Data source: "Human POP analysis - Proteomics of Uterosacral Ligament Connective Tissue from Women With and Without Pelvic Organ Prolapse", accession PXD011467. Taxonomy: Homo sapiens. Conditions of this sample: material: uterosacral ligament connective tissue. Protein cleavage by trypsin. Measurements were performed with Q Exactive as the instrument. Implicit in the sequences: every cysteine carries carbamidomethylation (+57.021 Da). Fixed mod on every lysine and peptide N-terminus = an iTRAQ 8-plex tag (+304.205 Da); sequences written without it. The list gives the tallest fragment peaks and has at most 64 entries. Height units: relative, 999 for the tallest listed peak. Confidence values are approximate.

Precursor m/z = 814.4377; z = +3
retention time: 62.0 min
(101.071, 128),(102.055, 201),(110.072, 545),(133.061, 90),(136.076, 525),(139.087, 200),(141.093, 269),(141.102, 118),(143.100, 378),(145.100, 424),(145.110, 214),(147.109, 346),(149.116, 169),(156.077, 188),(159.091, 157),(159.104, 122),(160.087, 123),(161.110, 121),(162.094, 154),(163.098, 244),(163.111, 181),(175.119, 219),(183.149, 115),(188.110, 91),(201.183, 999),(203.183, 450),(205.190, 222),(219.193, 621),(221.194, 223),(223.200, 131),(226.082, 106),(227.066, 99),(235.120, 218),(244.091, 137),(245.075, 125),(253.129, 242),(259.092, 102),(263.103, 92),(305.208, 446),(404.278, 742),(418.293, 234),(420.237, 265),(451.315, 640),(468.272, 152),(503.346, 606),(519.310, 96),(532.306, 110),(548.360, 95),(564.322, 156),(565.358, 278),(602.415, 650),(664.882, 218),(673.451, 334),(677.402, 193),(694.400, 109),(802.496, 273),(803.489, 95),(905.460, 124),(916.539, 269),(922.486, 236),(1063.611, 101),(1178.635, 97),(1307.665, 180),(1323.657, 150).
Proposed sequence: VVVAENFDEIVNNENK (prob. 0.99)
Theoretical neutral mass: 2440.3059 Da; Backbone bonds with an ion: 13 of 15; Taxon: Homo sapiens; Observed mass: 2440.291 Da
Identified fragments: Imm-E = 102.055, tag ion = 305.208, b1 = 404.278, y1 = 451.315, b2 = 503.346, y2 = 565.358, b3 = 602.415, b4 = 673.451, y3 = 694.400, b5 = 802.496, y5-NH3 = 905.460, b6 = 916.539, y5 = 922.486, b7 = 1063.611, b8 = 1178.635, b9 = 1307.665